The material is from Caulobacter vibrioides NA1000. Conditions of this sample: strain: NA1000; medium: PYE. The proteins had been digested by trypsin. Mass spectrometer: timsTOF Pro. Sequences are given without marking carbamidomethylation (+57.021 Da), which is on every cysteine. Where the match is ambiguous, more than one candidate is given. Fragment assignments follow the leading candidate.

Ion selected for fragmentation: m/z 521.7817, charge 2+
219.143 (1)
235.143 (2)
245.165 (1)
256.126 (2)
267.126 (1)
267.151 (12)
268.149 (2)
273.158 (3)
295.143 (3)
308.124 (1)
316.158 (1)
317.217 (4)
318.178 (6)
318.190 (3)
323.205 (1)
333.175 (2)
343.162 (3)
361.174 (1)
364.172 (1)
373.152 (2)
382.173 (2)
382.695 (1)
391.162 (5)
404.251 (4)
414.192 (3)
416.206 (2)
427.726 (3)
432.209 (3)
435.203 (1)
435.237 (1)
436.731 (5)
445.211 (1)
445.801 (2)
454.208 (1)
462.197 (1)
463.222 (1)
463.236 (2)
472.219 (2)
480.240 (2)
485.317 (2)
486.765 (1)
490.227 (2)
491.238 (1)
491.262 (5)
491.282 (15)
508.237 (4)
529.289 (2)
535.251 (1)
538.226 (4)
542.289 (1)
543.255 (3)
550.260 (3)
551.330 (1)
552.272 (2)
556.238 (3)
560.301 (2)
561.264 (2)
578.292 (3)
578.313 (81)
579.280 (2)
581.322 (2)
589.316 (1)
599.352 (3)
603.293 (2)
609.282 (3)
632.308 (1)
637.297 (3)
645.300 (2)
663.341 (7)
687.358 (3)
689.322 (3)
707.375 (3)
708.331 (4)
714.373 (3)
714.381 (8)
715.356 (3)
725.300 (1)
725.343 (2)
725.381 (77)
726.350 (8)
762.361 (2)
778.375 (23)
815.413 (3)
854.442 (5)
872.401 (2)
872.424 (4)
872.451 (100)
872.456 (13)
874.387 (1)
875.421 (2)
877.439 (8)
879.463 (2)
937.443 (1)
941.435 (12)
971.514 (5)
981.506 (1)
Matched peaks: y8 (872.451), y6 (578.313), y7 (725.381), y5 (491.282), int. FF-CO (267.151), b7 (726.350), b3 (318.178), y9 (971.514), y8²⁺ (436.731), y8-H2O (854.442), y4 (404.251), y3 (317.217), b7-H2O (708.331), y8-H2O²⁺ (427.726), int. FF (295.143), y7-H2O (707.375), y6-H2O (560.301), b5 (552.272), int. FFS (382.173), int. SSSV (361.174)
Assignment: AVFFSSSVAK (prob. 99%)
Modifications: none | Calculated monoisotopic mass: 1041.5495 Da | Bond coverage: 7 of 9 | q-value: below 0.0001 | Measured neutral mass: 1041.549 Da | Stretches of unproven order: V8-K10